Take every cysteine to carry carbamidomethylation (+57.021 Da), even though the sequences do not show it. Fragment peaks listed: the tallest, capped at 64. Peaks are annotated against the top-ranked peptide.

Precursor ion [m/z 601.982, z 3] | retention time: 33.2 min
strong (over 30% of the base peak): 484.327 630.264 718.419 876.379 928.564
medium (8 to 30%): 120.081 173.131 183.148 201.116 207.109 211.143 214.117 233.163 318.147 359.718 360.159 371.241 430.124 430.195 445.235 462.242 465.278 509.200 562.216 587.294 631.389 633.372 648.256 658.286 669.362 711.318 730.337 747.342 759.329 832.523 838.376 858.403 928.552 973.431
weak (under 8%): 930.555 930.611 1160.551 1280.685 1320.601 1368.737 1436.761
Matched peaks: {"371.241": "y3 +VPR", "484.327": "y4 +I", "631.389": "y5 +F", "718.419": "y6 +S", "359.718": "y6 2+", "928.564": "y8 +PI", "430.195": "b4", "648.256": "b6 +SM", "747.342": "b7 +V", "876.379": "b8 +E", "973.431": "b9 +P", "1320.601": "b12 +ISF", "630.264": "b6-H2O", "173.131": "a2", "183.148": "internal PI-CO", "211.143": "internal PI", "214.117": "internal VN", "318.147": "internal SMV", "360.159": "internal MVE", "120.081": "imm(F)"}
What it could be: {"TVNDSMVEPISFIVPR": 0.99}
Theoretical neutral mass: 1802.9237 Da
Bond coverage: 9 of 15
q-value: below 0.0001

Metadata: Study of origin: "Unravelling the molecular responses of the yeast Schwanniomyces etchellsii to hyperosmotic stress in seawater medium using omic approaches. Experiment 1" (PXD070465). The digestion used trypsin. Acquired on TripleTOF 6600+.